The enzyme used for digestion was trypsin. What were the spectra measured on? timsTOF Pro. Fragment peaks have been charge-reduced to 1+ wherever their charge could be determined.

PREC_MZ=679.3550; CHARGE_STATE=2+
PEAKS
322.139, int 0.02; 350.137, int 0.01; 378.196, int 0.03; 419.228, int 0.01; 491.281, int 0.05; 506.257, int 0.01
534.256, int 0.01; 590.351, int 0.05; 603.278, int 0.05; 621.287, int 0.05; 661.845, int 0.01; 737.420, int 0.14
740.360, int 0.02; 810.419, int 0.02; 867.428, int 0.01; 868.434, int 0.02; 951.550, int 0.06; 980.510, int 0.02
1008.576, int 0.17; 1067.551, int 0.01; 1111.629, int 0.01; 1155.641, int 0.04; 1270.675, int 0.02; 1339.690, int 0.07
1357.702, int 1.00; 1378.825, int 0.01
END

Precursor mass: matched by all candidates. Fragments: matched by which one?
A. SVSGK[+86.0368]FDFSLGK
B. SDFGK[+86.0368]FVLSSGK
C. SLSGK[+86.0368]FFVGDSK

Pick B, SDFGK[+86.0368]FVLSSGK.

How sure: probable, 90%
Ions assigned:
| m/z | ion |
|---|---|
| 1357.702 | parent |
| 1008.576 | y9 |
| 737.420 | y7 |
| 951.550 | y8 |
| 621.287 | b5 |
| 491.281 | y5 |
| 590.351 | y6 |
| 603.278 | b5-H2O |
| 1155.641 | y10 |
| 378.196 | y4 |
| 980.510 | b8 |
| 1270.675 | y11 |
| 322.139 | a3 |
| 350.137 | b3 |
| 1067.551 | b9 |
| 419.228 | internal FGK[+86.0368] |
| 867.428 | b7 |
| 534.256 | internal DFGK[+86.0368] |